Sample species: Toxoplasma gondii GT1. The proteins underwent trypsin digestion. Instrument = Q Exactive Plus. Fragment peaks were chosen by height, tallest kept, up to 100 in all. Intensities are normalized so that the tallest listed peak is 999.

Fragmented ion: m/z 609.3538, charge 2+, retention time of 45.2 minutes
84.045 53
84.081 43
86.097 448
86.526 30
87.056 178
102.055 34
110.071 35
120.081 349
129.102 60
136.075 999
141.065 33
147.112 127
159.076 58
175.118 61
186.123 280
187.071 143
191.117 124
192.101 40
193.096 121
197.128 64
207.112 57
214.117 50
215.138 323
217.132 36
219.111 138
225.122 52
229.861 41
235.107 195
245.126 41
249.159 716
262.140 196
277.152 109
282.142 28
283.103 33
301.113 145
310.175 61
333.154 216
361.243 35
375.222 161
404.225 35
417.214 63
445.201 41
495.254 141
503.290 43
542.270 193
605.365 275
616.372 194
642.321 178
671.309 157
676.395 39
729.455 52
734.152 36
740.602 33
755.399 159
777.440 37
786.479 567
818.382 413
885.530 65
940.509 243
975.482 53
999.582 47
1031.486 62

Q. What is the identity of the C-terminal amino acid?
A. The residue is arginine (R).

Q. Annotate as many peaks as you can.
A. 175.12 y1, 503.29 y4, 616.37 y5, 729.46 y6, 786.48 y7, 999.58 y9, 219.11 b2, 333.15 b3, 245.13 y2-NH3, 191.12 a2, 84.05 imm(Q-NH3), 86.10 imm(L/I), 87.06 imm(N), 120.08 imm(F)

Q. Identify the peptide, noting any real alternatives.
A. FANVGILLQSR
Match probability: 99%
Other candidates: none
Likely also present: GENVFEGYFR, 2+, precursor 609.28. Ions: 187.07 b2, 301.11 b3, 542.27 y4, 671.31 y5, 818.38 y6, 1031.49 y8